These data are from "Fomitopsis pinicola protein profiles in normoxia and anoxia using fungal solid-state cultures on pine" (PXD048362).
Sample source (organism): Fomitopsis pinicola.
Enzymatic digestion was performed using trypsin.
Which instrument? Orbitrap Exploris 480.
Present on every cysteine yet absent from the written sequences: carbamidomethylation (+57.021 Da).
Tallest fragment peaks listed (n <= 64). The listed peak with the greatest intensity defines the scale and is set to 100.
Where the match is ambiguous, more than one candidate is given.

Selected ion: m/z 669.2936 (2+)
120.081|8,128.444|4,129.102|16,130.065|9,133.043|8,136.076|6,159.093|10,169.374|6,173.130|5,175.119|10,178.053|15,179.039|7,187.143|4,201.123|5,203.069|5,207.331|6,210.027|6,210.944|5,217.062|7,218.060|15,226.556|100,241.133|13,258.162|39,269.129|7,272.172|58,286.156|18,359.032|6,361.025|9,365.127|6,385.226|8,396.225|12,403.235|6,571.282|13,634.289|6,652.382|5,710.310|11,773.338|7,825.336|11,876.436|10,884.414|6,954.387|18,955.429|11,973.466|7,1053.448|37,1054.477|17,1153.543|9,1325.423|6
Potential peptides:
1. CGFSLSDPSDPR	99%
Mods: only the fixed ones | Molecular formula: C55H84N16O21S | Calculated monoisotopic mass: 1336.5718 Da | Precursor error: +0.7 ppm | Matched intensity: 22% | Backbone bonds with an ion: 6 of 11 | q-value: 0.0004 | Protein match: ARM repeat-containing protein (FOMPIDRAFT_148769, S8FBW6) | Residues: 941-952
Annotated peaks:
120.081|8 [imm. F],128.444|4 [n/a],129.102|16 [n/a],130.065|9 [n/a],133.043|8 [a(1)],136.076|6 [n/a],159.093|10 [n/a],169.374|6 [n/a],173.130|5 [n/a],175.119|10 [y(1)],178.053|15 [n/a],179.039|7 [n/a],187.143|4 [n/a],201.123|5 [n/a],203.069|5 [n/a],207.331|6 [n/a],210.027|6 [n/a],210.944|5 [n/a],217.062|7 [n/a],218.060|15 [b(2)],226.556|100 [n/a],241.133|13 [n/a],258.162|39 [n/a],269.129|7 [n/a],272.172|58 [y(2)],286.156|18 [n/a],359.032|6 [n/a],361.025|9 [n/a],365.127|6 [b(3)],385.226|8 [n/a],396.225|12 [n/a],403.235|6 [n/a],571.282|13 [y(5)],634.289|6 [n/a],652.382|5 [n/a],710.310|11 [n/a],773.338|7 [y(7)],825.336|11 [n/a],876.436|10 [n/a],884.414|6 [n/a],954.387|18 [n/a],955.429|11 [n/a],973.466|7 [y(9)],1053.448|37 [n/a],1054.477|17 [n/a],1153.543|9 [n/a],1325.423|6 [n/a]